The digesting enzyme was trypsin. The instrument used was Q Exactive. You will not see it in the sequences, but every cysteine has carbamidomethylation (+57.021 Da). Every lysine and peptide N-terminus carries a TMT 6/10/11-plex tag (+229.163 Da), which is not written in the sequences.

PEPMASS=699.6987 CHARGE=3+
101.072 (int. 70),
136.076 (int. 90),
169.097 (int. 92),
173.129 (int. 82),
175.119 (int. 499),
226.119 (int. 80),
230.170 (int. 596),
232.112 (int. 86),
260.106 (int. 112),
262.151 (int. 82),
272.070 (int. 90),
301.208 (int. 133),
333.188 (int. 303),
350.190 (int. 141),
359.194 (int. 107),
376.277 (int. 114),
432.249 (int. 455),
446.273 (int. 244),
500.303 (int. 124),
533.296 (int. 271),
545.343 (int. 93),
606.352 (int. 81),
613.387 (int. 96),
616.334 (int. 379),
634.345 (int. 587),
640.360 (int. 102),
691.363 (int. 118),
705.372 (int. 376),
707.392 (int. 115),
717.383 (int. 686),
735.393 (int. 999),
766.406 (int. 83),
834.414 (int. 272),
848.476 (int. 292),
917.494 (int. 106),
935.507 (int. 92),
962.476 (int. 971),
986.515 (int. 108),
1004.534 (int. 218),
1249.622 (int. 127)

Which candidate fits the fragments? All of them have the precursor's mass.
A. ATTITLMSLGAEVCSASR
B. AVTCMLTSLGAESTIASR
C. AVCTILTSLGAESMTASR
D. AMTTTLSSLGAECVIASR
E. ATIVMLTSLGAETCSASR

Answer D: AMTTTLSSLGAECVIASR. Ion matches (b and y): 4 for A, 7 for B, 4 for C, 16 for D and 4 for E.

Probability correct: 0.99
Peak annotations: y1 = 175.12 | y2 = 262.15 | y3 = 333.19 | y4 = 446.27 | y5 = 545.34 | y6 = 705.37 | y7 = 834.41 | y9 = 962.48 | y12 = 1249.62 | b1 = 301.21 | b2 = 432.25 | b3 = 533.30 | b4 = 634.35 | b5 = 735.39 | b6 = 848.48 | b7 = 935.51 | b4-H2O = 616.33 | b5-H2O = 717.38 | b7-H2O = 917.49 | b8-H2O = 1004.53 | a4 = 606.35 | a5 = 707.39 | internal CV-CO = 232.11 | internal CV = 260.11 | cleaved tag = 230.17